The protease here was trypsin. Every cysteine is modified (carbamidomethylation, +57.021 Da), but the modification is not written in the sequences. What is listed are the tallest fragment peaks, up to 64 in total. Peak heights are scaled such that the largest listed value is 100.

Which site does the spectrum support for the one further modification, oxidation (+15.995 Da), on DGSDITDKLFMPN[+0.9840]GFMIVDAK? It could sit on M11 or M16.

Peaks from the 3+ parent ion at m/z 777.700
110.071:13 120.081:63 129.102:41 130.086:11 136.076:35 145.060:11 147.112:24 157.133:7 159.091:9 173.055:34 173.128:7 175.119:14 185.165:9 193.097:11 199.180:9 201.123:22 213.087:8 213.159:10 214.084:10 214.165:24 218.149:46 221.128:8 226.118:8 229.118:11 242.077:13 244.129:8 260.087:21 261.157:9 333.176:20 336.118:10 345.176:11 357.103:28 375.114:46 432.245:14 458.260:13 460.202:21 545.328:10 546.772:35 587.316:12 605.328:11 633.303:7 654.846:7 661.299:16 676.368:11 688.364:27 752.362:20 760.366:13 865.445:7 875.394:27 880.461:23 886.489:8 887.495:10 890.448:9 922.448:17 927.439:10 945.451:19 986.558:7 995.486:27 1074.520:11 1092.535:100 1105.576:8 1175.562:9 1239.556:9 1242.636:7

A modification at M11 accounts for y6 at 676.368, y8 at 880.461 and y9 at 995.486, whereas one at M16 does not. Answer: M11 (DGSDITDKLFM[+15.9949]PN[+0.9840]GFMIVDAK).

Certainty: 99%
Matched peaks: {"imm(F)": 120.081, "y1-H2O": 129.102, "y1-NH3": 130.086, "a2": 145.060, "y1": 147.112, "b2": 173.055, "int. IV-CO": 185.165, "y2-NH3": 201.123, "int. PN[+0.9840]": 213.087, "int. IV": 213.159, "y2": 218.149, "int. DI": 229.118, "b3-H2O": 242.077, "int. DK": 244.129, "b3": 260.087, "y3": 333.176, "int. TDK": 345.176, "b4-H2O": 357.103, "b4": 375.114, "y4": 432.245, "int. ITDK": 458.260, "y5": 545.328, "int. PN[+0.9840]GFMI": 661.299, "y6": 676.368, "y8": 880.461, "y16-CH4SO(2+)": 890.448, "y16(2+)": 922.448, "b9-H2O": 927.439, "b9": 945.451, "y9": 995.486, "b11-CH4SO": 1175.562, "b11": 1239.556}